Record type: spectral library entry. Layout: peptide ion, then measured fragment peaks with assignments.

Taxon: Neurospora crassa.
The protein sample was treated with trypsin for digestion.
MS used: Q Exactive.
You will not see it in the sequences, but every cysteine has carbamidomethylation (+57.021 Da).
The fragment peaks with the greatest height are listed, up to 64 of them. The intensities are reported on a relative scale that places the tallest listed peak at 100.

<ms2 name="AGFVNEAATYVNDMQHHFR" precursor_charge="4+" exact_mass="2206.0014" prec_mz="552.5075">
<mass_to_charge>101.0710 102.0550 110.0720 120.0810 129.0660 129.1020 130.0650 136.0760 141.1020 147.1130 157.1340 159.0920 169.0970 175.1190 177.1020 183.1490 185.1280 197.1290 199.1800 200.1390 205.0970 211.1440 214.1190 215.1380 219.1490 225.0650 227.1750 229.1540 233.1280 233.1650 234.1450 235.1440 237.1220 244.0920 261.1230 265.1180 276.1330 315.1320 322.1870 324.2280 342.2400 383.1920 393.1800 459.2460 471.2500 534.2270 542.7410 559.3090 592.2760 596.3050 673.8060 674.3170 708.3520 724.3570 764.3460 773.4010 798.4470 844.4490 855.4020 877.4300 878.4460 970.4300 1084.4760 1183.5420</mass_to_charge>
<intensity>10 10 22 88 6 19 6 91 11 12 9 9 16 20 11 20 6 6 32 11 7 44 7 9 11 8 14 100 9 11 15 14 18 12 6 6 13 8 17 22 10 8 6 22 20 6 13 24 13 21 8 10 6 10 9 7 6 20 8 18 13 9 17 7</intensity>
<assignment>"a2" "immonium E" "immonium H" "immonium F" "b2" "" "" "immonium Y" "" "" "" "" "" "y1" "" "" "" "" "" "" "" "" "" "" "" "" "" "" "" "" "" "" "" "" "" "" "b3" "internal NEA" "y2" "" "" "" "" "y3" "" "y8-NH3++" "y8++" "" "y9++" "y4" "y10++" "" "" "y5" "" "" "" "" "y6" "" "" "y7" "y8" "y9"</assignment>
</ms2>
Match probability: 99%

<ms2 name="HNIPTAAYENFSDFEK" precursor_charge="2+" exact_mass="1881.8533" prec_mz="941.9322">
<mass_to_charge>110.0720 120.0810 129.1020 130.0860 136.0760 138.0650 147.1130 175.1180 181.0980 199.1070 200.1400 207.0880 224.1140 226.1180 234.0990 235.0830 240.1340 252.1090 252.1330 258.1440 270.1440 276.1540 277.1180 283.1410 293.1130 302.1620 319.1870 320.1710 330.1580 337.1980 341.1810 347.1820 365.1930 407.1550 423.2250 476.2480 538.2480 625.2790 633.2870 696.2860 705.3630 761.3940 772.3440 868.4140 869.3720 869.5490 877.4510 886.3990 887.3830 1015.4200 1040.5140 1096.4340 1154.5450 1172.5190 1178.4810 1249.5179 1320.5630 1326.6080 1421.5909 1500.6470 1501.6320 1518.6639 1520.6410 1745.7770</mass_to_charge>
<intensity>52 12 12 6 8 1 6 3 1 3 6 14 3 2 7 18 2 100 5 5 4 2 2 2 1 2 4 2 2 5 5 81 33 1 7 1 3 6 2 1 5 2 4 1 1 1 2 6 1 4 1 2 1 2 5 4 2 1 1 1 2 12 3 1</intensity>
<assignment>"immonium H" "immonium F" "y1-H2O" "y1-NH3" "immonium Y" "" "y1" "" "" "internal PT" "" "" "a2" "" "b2-H2O" "b2-NH3" "" "b2" "internal PTA-H2O" "y2-H2O" "internal PTA" "y2" "internal FE" "" "internal YE" "" "" "" "" "a3" "internal PTAA" "b3-H2O" "b3" "internal YEN" "y3" "" "y4" "y5" "internal PTAAYE" "" "b7" "" "y6" "b8" "y7-NH3" "" "" "y7" "" "y8" "" "" "" "" "y9" "y10" "y11" "" "y12" "y13-H2O" "y13-NH3" "y13" "" "y15"</assignment>
</ms2>
Match probability: 99%